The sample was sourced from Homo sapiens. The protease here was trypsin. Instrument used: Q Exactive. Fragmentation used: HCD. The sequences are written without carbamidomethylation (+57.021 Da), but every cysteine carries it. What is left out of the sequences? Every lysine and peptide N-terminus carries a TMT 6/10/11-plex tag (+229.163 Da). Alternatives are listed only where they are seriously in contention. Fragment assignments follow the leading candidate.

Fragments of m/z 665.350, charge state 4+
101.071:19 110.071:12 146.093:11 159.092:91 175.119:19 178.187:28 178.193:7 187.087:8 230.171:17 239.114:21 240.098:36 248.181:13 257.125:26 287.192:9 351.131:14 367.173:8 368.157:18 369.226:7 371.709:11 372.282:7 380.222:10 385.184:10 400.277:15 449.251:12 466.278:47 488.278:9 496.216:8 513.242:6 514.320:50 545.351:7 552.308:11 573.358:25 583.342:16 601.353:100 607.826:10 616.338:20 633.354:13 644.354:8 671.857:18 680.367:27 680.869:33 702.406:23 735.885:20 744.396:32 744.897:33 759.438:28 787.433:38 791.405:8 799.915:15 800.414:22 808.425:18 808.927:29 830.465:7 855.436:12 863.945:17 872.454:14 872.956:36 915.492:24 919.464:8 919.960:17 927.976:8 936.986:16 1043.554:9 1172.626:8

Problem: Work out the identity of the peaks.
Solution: y1 at 175.119 | y3 at 369.226 | y4 at 466.278 | y8++ at 488.278 | y9++ at 552.308 | y10++ at 616.338 | y11++ at 680.367 | y12++ at 744.396 | y13++ at 808.425 | y14++ at 872.454 | y19+++ at 791.405 | b1 at 287.192 | b2 at 400.277 | b3 at 514.320 | b4 at 601.353 | b5 at 787.433 | b6 at 915.492 | b7 at 1043.554 | y4-NH3 at 449.251 | y6-NH3 at 702.406 | y7-NH3 at 830.465 | y10-NH3++ at 607.826 | y11-NH3++ at 671.857 | y12-NH3++ at 735.885 | y13-NH3++ at 799.915 | y14-NH3++ at 863.945 | y15-NH3++ at 927.976 | b4-H2O at 583.342 | a2 at 372.282 | a4 at 573.358 | a5 at 759.438 | internal QQ at 257.125 | internal QQQ at 385.184 | internal QQQQ at 513.242 | Imm-Q at 101.071 | Imm-W at 159.092 | intact tag at 230.171 | y11++ 13C at 680.869 | y12++ 13C at 744.897 | y13-NH3++ 13C at 800.414 | y13++ 13C at 808.927

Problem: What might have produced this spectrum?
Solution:
1. GLNSWQQQQQQQQQPRPPPR	99%

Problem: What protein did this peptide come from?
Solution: Tensin-1 (TNS1, Q9HBL0), residues 771 to 790.

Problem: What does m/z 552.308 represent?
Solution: The signal at m/z 552.308 corresponds to y9++, namely the last 9 residues (QQQPRPPPR), charge 2+.

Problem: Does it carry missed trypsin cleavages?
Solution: No.